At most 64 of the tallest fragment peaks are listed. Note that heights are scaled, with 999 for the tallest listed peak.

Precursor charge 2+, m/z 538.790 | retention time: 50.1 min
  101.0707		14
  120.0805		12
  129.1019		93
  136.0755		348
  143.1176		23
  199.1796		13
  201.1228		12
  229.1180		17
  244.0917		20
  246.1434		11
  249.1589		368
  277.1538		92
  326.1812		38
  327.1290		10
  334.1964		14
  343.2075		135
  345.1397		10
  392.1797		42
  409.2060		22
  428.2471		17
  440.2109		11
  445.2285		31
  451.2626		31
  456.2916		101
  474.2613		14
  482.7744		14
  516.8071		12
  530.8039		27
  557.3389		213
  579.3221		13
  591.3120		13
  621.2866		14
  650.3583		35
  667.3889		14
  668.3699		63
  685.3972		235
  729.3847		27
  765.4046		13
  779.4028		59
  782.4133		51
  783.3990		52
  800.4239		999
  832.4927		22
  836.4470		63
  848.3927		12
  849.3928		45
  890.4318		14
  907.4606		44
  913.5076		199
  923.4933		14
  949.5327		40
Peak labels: 101.0707 [immonium Q], 136.0755 [immonium Y], 201.1228 [int LD-28], 229.1180 [int LD], 244.0917 [int DQ], 249.1589 [a2], 277.1538 [b2], 326.1812 [y3-17], 327.1290 [int DQT-18], 334.1964 [y6-18^2], 343.2075 [y3], 345.1397 [int DQT], 392.1797 [b3], 456.2916 [y4], 557.3389 [y5], 621.2866 [b5], 667.3889 [y6-18], 668.3699 [y6-17], 685.3972 [y6], 782.4133 [y7-18], 783.3990 [y7-17], 800.4239 [y7], 913.5076 [y8]
Sequence: YLDQTLPRA
ID confidence: 0.99
Close rivals: none
Modifications: none; Chemical formula: C48H77N13O15; Bond coverage: 6 of 8; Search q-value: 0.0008; Observed mass: 1075.565 Da; Residues the ladder does not order: P7-A9
Probable co-eluting peptide: KLADKLYNL (2+, m/z 539.32): 246.1434 [y2], 409.2060 [y3], 428.2471 [b4], 832.4927 [b7], 836.4470 [y7], 949.5327 [y8]

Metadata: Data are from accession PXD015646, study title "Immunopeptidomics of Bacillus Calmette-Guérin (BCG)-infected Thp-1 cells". These are peptides measured without any protease digest. The peptides were measured on Orbitrap Fusion Lumos.